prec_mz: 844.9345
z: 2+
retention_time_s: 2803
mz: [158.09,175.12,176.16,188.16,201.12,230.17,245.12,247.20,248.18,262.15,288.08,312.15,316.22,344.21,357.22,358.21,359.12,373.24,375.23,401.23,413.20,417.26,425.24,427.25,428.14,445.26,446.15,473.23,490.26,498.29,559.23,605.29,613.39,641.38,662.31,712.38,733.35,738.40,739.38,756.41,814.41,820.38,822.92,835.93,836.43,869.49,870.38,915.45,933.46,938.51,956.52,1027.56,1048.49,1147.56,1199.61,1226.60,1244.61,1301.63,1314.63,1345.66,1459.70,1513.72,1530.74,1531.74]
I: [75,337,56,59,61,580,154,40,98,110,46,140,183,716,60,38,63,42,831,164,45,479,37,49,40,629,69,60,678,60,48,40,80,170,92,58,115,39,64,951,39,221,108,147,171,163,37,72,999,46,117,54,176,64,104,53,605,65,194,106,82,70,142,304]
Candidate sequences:
#1 (tmt)-NTPVDISAGDDISR (prob. 0.99)
Modified residues: a TMT 6/10/11-plex tag on the N-terminus; Molecular formula: C67[13C]4H118N19[15N]O27; Calculated mass: 1687.8580 Da; Cleavages seen: 13 of 13; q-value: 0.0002; From protein: Protein HBS1 (HBS1, Q9W074); Organism: Drosophila melanogaster; Measured neutral mass: 1687.854 Da
Peak annotations:
y1: 175.12
y2: 262.15
y3: 375.23
y4: 490.26
y5: 605.29
y6: 662.31
y7: 733.35
y8: 820.38
y9: 933.46
y10: 1048.49
y11: 1147.56
y12: 1244.61
y13: 1345.66
b1: 344.21
b2: 445.26
b4: 641.38
b5: 756.41
b6: 869.49
b7: 956.52
b8: 1027.56
b10: 1199.61
b11: 1314.63
y1-NH3: 158.09
y2-NH3: 245.12
y3-H2O: 357.22
y3-NH3: 358.21
y4-NH3: 473.23
y9-H2O: 915.45
y12-H2O: 1226.60
b2-H2O: 427.25
b5-H2O: 738.40
b5-NH3: 739.38
b7-H2O: 938.51
a1: 316.22
a2: 417.26
a4: 613.39
p-H2O²⁺: 835.93
p-NH3²⁺: 836.43
internal IS: 201.12
internal GDD: 288.08
internal PVD: 312.15
internal AGDD: 359.12
internal TPVD: 413.20
internal PVDI: 425.24
whole tag: 230.17

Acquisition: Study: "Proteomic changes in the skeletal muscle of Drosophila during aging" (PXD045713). Species of origin: Drosophila melanogaster. Sample conditions: run type: fraction series; strain: w1118; material: thorax (skeletal muscle), male; mixed conditions: age 1 week and 8 weeks; fraction: 1. Digestion: trypsin. The mass spectrometer used was Orbitrap Fusion, with HCD as the fragmentation method.